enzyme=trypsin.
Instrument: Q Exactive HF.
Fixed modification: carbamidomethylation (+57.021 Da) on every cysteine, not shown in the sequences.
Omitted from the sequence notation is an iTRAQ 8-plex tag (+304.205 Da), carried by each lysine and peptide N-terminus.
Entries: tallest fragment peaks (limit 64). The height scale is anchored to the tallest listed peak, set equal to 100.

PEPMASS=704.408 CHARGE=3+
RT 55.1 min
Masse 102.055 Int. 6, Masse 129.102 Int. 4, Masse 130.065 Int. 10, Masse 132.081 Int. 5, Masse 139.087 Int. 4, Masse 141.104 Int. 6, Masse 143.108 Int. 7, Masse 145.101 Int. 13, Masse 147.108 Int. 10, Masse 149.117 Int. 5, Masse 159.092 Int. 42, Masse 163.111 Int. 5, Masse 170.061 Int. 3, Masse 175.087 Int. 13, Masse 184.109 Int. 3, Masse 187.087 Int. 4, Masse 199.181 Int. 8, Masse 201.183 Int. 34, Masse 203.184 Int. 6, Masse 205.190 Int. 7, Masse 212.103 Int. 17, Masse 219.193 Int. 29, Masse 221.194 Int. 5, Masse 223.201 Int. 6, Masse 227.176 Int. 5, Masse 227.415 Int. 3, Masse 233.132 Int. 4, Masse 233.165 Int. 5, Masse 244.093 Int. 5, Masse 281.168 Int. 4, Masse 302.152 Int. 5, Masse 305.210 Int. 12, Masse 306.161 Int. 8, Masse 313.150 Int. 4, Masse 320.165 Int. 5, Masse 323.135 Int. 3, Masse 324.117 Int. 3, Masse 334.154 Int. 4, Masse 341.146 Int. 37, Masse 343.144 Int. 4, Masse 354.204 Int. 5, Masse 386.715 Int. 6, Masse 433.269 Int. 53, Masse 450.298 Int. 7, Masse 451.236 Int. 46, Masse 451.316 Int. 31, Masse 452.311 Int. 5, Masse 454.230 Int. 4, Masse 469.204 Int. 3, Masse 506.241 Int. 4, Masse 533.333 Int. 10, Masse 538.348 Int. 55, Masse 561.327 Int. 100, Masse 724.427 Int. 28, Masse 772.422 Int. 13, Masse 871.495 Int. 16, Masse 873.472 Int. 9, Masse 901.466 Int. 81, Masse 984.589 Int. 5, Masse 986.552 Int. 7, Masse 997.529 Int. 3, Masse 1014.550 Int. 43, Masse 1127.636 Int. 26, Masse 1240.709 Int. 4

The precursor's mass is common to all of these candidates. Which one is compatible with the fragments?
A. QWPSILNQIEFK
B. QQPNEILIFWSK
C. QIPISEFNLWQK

Final answer: B, QQPNEILIFWSK.

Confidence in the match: almost certain
Explained peaks: 451.316 [y1], 538.348 [y2], 724.427 [y3], 871.495 [y4], 433.269 [b1], 561.327 [b2], 772.422 [b4], 901.466 [b5], 1014.550 [b6], 1127.636 [b7], 1240.709 [b8], 354.204 [y3-NH3++], 997.529 [b6-NH3], 533.333 [a2], 873.472 [a5], 986.552 [a6], 184.109 [PN-CO internal], 199.181 [IL-CO internal], 212.103 [PN internal], 227.176 [IL internal], 244.093 [NE internal], 306.161 [FW-CO internal], 323.135 [PNE-H2O internal], 334.154 [FW internal], 341.146 [PNE internal], 454.230 [PNEI internal], 469.204 [QPNE internal], 102.055 [imm E], 159.092 [imm W], 305.210 [intact tag]